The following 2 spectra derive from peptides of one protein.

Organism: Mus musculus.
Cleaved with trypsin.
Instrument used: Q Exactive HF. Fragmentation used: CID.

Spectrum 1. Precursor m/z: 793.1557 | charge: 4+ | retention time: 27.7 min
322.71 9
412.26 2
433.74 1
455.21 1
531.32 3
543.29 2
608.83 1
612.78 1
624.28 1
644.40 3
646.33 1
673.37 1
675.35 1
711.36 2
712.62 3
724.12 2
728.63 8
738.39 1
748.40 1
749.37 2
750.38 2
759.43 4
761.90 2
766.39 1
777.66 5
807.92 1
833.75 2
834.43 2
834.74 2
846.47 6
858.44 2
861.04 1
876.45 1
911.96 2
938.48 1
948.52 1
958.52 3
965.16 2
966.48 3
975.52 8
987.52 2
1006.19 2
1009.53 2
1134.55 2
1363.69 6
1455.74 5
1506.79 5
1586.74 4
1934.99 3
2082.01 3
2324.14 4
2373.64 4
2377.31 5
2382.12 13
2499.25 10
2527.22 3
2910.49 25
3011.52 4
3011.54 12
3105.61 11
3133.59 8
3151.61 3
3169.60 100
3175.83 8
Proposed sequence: GTTPVSKPLEDIEARPDM[Oxidation]QLESDLKLDR, firm
Peak labels:
322.71 9 y5 2+
412.26 2 n/a
433.74 1 n/a
455.21 1 n/a
531.32 3 y4
543.29 2 b6
608.83 1 y10 2+
612.78 1 n/a
624.28 1 n/a
644.40 3 y5
646.33 1 n/a
673.37 1 n/a
675.35 1 b13-H2O 2+
711.36 2 b14-NH3 2+
712.62 3 n/a
724.12 2 n/a
728.63 8 n/a
738.39 1 n/a
748.40 1 n/a
749.37 2 n/a
750.38 2 n/a
759.43 4 y6
761.90 2 n/a
766.39 1 n/a
777.66 5 n/a
807.92 1 n/a
833.75 2 y21 3+
834.43 2 n/a
834.74 2 n/a
846.47 6 y7
858.44 2 n/a
861.04 1 n/a
876.45 1 y22 3+
911.96 2 n/a
938.48 1 y24 3+
948.52 1 n/a
958.52 3 n/a
965.16 2 n/a
966.48 3 y16 2+
975.52 8 y8
987.52 2 n/a
1006.19 2 n/a
1009.53 2 n/a
1134.55 2 n/a
1363.69 6 y11
1455.74 5 y25 2+
1506.79 5 n/a
1586.74 4 n/a
1934.99 3 n/a
2082.01 3 b19
2324.14 4 b21
2373.64 4 n/a
2377.31 5 n/a
2382.12 13 n/a
2499.25 10 y21
2527.22 3 n/a
2910.49 25 y25
3011.52 4 n/a
3011.54 12 y26
3105.61 11 n/a
3133.59 8 n/a
3151.61 3 n/a
3169.60 100 precursor
3175.83 8 n/a

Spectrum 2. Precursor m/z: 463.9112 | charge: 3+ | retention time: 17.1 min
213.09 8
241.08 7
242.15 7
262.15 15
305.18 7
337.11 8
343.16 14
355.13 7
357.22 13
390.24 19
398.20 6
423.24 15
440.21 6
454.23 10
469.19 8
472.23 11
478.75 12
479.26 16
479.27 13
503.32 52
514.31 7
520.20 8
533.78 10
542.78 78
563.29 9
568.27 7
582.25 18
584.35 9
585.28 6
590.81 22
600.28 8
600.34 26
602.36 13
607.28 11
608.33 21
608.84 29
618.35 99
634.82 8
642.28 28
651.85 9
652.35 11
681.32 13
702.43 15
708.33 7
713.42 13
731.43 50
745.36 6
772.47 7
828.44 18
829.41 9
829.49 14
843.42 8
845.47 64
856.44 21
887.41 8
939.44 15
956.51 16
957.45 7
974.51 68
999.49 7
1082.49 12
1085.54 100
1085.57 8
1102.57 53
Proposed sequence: SSLQENLDLKDK, firm
Peak labels:
213.09 8 n/a
241.08 7 n/a
242.15 7 internal LQ
262.15 15 n/a
305.18 7 n/a
337.11 8 n/a
343.16 14 internal NLD
355.13 7 n/a
357.22 13 y6-H2O 2+
390.24 19 y3
398.20 6 b4-H2O
423.24 15 y7 2+
440.21 6 n/a
454.23 10 n/a
469.19 8 n/a
472.23 11 n/a
478.75 12 y8-H2O 2+
479.26 16 y8-NH3 2+
479.27 13 n/a
503.32 52 y4
514.31 7 n/a
520.20 8 n/a
533.78 10 n/a
542.78 78 y9-H2O 2+
563.29 9 n/a
568.27 7 n/a
582.25 18 n/a
584.35 9 n/a
585.28 6 n/a
590.81 22 n/a
600.28 8 n/a
600.34 26 y5-H2O
602.36 13 n/a
607.28 11 n/a
608.33 21 y10 2+
608.84 29 y10 2+ isotope
618.35 99 y5
634.82 8 n/a
642.28 28 b6-NH3
651.85 9 y11 2+
652.35 11 y11 2+ isotope
681.32 13 n/a
702.43 15 n/a
708.33 7 n/a
713.42 13 y6-H2O
731.43 50 y6
745.36 6 n/a
772.47 7 n/a
828.44 18 y7-NH3
829.41 9 n/a
829.49 14 n/a
843.42 8 n/a
845.47 64 y7
856.44 21 n/a
887.41 8 b8
939.44 15 n/a
956.51 16 y8-H2O
957.45 7 n/a
974.51 68 y8
999.49 7 n/a
1082.49 12 n/a
1085.54 100 y9-NH3
1085.57 8 n/a
1102.57 53 y9

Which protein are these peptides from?
Supervillin (Svil, Q8K4L3).